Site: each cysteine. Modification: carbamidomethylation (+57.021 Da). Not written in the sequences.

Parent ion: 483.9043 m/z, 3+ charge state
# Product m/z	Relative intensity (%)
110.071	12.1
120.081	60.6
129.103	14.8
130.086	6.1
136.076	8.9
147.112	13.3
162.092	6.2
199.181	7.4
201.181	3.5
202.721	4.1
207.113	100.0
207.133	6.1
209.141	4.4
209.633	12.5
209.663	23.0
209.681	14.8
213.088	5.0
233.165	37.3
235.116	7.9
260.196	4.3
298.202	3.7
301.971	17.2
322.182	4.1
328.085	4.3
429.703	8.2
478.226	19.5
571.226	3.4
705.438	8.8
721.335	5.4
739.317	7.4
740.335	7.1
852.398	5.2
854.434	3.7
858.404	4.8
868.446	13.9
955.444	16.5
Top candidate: SFFIPHMWQEK
Match confidence: 90%
Alternative assignments: none
Mods: none
Elemental formula: C70H96N16O16S
Calculated monoisotopic mass: 1448.6911 Da
Mass error: -0.0 ppm
Explained intensity: 54%
Bonds covered: 4 of 10
Precursor neutral mass: 1448.691 Da
Identified fragments: immonium H at 110.071; immonium F at 120.081; y1-H2O at 129.103; y1-NH3 at 130.086; y1 at 147.112; a2 at 207.113; y6 2+ at 429.703; y7 2+ at 478.226; y5 at 721.335; y6 at 858.404; y7 at 955.444

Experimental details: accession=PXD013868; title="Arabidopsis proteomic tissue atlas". Source organism: Arabidopsis thaliana. Sample conditions: strain: Columbia-0; genotype: wild type. Digestion enzyme: trypsin. Instrument: Q Exactive HF, HCD.